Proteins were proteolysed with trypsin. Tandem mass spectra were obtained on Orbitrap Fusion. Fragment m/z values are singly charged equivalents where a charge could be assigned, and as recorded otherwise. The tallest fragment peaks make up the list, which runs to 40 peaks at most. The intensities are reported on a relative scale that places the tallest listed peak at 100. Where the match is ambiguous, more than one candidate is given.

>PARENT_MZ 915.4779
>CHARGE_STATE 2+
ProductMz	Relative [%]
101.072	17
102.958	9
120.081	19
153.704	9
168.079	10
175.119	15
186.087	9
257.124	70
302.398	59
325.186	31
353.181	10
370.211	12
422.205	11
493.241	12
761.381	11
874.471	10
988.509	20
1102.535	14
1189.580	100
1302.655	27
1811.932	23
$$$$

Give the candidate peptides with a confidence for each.
1. QGALSALSNGGLSELWAR | 0.99

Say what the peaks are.
101.072 -> a1, 168.079 -> b2-H2O, 175.119 -> y1, 186.087 -> b2, 257.124 -> b3, 353.181 -> b4-NH3, 370.211 -> b4, 761.381 -> y6, 874.471 -> y7, 988.509 -> y9, 1102.535 -> y10, 1189.580 -> y11, 1302.655 -> y12

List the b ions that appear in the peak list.
b2, b3 and b4.

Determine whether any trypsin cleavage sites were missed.
Count: 0.

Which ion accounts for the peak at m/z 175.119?
The peak at m/z 175.119 is the ion y1, which here means the last residue (R), charge 1+.

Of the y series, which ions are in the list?
y1, y6, y7, y9, y10, y11 and y12.